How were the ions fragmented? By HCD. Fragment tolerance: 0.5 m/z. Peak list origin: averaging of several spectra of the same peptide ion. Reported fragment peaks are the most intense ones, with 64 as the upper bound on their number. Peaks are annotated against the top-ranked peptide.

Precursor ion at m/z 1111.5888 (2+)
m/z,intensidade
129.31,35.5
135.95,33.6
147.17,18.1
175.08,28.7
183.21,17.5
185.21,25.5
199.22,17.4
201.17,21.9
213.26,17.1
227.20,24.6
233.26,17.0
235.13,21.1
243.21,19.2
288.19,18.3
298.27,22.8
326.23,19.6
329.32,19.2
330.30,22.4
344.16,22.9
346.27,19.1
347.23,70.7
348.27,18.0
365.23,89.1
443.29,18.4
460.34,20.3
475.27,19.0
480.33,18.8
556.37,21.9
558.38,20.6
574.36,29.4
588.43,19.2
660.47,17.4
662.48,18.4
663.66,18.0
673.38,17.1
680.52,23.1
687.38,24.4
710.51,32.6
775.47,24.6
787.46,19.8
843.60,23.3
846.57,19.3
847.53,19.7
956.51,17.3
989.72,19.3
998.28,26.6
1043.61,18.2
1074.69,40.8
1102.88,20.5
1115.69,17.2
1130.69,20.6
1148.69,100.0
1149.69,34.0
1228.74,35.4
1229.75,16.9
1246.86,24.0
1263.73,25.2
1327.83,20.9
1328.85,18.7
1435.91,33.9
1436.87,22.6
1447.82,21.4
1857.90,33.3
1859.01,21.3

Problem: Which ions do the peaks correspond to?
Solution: [(147.17, "y1"), (347.23, "y3"), (460.34, "y4"), (680.52, "y6"), (1148.69, "y10"), (1263.73, "y11"), (1447.82, "y13"), (1857.90, "y17"), (998.28, "y18++"), (365.23, "b3"), (662.48, "b6"), (775.47, "b7"), (846.57, "b8"), (1074.69, "b10"), (129.31, "y1-H2O"), (201.17, "y2-NH3"), (329.32, "y3-H2O"), (330.30, "y3-NH3"), (443.29, "y4-NH3"), (1130.69, "y10-H2O"), (1102.88, "precursor-H2O++"), (135.95, "imm(Y)"), (1149.69, "y10 isotope")]

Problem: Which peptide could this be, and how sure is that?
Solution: NLHPSLLALDPEEIGYLEAK
Estimated probability: 99%

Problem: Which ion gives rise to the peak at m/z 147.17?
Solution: That's y1 at m/z 147.17, in other words the last residue (K), charge 1+.